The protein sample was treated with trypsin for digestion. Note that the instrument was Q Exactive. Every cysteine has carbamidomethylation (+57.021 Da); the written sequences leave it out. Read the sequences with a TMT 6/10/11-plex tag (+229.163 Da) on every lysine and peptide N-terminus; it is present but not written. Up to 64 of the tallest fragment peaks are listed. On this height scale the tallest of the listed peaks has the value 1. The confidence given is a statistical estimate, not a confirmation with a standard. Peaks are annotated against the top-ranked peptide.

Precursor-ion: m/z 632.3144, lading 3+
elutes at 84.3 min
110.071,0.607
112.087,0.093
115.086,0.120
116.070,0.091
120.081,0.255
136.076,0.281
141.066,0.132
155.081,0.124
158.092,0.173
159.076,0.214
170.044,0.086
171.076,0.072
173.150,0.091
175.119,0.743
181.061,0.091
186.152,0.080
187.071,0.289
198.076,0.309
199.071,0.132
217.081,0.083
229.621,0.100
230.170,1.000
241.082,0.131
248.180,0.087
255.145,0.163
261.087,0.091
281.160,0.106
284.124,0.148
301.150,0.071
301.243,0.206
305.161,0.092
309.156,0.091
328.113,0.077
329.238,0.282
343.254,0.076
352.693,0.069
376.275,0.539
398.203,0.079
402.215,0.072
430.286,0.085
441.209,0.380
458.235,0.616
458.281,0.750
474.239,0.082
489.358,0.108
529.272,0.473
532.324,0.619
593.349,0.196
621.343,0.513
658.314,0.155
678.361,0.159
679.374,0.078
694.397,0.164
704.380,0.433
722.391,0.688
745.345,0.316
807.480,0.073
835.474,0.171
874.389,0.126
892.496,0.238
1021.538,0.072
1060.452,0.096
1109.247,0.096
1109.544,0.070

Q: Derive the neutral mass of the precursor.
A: The value is 1893.921 Da, the product of (m/z − 1.00728) and 3.

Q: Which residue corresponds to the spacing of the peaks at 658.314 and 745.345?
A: It works out to 87.031, which fits serine (S) (residue mass 87.032).

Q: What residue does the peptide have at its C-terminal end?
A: Arginine (R)

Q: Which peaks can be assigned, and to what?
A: 175.119 (y1 +R), 458.235 (y4 +PGQ(deam)), 229.621 (y4^2+), 529.272 (y5 +A), 658.314 (y6 +E), 745.345 (y7 +S), 874.389 (y8 +E), 1060.452 (y10 +GE), 329.238 (b1 +V), 458.281 (b2 +E), 621.343 (b3 +Y), 722.391 (b4 +T), 835.474 (b5 +L), 892.496 (b6 +G), 1021.538 (b7 +E), 158.092 (y1-17), 441.209 (y4-17), 704.380 (b4-18), 301.243 (a1), 430.286 (a2), 593.349 (a3), 694.397 (a4), 807.480 (a5), 155.081 (int(PG)), 159.076 (int(GE-28)), 187.071 (int(GE)), 199.071 (int(ES-18)), 217.081 (int(ES)), 284.124 (int(PGQ(deam))), 112.087 (R-17 immonium), 136.076 (Y immonium), 230.170 (intact tag)

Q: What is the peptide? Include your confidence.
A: VEYTLGEESEAPGQ(deam)R (prob. 95%)

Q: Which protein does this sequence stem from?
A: Eukaryotic translation initiation factor 4 gamma 1 (EIF4G1, Q04637), residues 1422 to 1436.